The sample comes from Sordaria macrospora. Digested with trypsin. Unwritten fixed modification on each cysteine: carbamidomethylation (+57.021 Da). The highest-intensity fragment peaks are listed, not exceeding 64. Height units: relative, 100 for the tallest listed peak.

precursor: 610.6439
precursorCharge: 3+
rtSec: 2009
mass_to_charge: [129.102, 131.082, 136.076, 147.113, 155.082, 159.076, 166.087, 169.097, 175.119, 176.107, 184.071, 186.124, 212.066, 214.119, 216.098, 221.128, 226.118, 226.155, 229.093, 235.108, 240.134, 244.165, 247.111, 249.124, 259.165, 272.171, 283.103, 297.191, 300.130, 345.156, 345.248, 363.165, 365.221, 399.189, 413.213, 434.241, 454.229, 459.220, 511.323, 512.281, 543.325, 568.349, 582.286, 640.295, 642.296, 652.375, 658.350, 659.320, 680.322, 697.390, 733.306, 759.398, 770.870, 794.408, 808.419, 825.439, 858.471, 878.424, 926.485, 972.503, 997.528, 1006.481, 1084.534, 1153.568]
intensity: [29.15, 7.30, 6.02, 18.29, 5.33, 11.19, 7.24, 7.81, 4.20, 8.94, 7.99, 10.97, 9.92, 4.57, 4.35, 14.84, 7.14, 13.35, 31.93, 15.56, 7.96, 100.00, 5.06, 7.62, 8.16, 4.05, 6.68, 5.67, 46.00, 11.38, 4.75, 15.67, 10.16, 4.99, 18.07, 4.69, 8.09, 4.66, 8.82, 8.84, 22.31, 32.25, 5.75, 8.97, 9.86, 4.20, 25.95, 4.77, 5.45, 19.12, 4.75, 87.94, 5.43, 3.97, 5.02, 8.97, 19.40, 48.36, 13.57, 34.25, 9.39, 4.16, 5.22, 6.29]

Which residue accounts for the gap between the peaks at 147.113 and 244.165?
The spacing of 97.052 matches proline (P), whose residue mass is 97.053.

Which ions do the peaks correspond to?
147.113 (y1 +K), 244.165 (y2 +P), 511.323 (y5 +PAV), 568.349 (y6 +G), 697.390 (y7 +E), 825.439 (y8 +Q), 926.485 (y9 +T), 997.528 (y10 +A), 229.093 (b2 +NN), 300.130 (b3 +A), 413.213 (b4 +I), 512.281 (b5 +V), 659.320 (b6 +M[Oxidation]), 129.102 (y1-H2O), 226.155 (y2-H2O), 808.419 (y8-NH3), 212.066 (b2-NH3), 283.103 (b3-NH3), 642.296 (b6-NH3), 226.118 (internal GPA), 365.221 (internal PAVP)

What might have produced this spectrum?
1. NNAIVM[Oxidation]SSATQEGPAVPK, probability 0.90

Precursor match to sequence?
The calculated m/z is 610.6402, so the error is +6.0 ppm.

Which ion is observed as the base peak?
It is y2 at m/z 244.165: the last 2 residues (PK), charge 1+.

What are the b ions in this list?
b2, b3, b4, b5 and b6.